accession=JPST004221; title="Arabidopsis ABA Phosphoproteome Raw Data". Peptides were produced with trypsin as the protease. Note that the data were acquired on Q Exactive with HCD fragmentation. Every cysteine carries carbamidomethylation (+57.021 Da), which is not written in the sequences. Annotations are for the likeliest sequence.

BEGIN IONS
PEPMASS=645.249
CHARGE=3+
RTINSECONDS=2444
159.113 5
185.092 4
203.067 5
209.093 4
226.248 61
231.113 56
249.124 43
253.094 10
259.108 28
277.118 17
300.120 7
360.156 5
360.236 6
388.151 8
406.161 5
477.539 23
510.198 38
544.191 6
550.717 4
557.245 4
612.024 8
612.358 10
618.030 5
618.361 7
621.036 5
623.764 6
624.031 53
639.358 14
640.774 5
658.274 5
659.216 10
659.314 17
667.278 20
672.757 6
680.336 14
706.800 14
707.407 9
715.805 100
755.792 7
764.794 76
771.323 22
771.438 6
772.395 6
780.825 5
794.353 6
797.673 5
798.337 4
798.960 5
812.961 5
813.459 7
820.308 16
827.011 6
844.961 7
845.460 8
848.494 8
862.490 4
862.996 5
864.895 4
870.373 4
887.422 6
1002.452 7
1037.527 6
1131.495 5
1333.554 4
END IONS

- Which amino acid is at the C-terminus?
  Lysine, written K.

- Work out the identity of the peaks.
  y3	360.24
y7	870.37
y9²⁺	550.72
y11²⁺	672.76
y13²⁺	764.79
y13³⁺	510.20
b2	277.12
b3	406.16
y6-H3PO4	659.31
y7-H3PO4	772.40
y8-H3PO4	887.42
y9-H3PO4	1002.45
y10-H3PO4	1131.50
y11-H3PO4²⁺	623.76
y12-H3PO4	1333.55
y12-H3PO4²⁺	667.28
y13-H3PO4²⁺	715.81
y13-H2O²⁺	755.79
y14-H2O²⁺	820.31
b2-H2O	259.11
b3-H2O	388.15
a2	249.12
int PS	185.09
int SD	203.07
int PSD	300.12
int PSDED	544.19
int PSDEDD	659.22

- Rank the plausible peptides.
  EFEPSDEDDIDS[+79.9663]DRGK
Confidence: 99%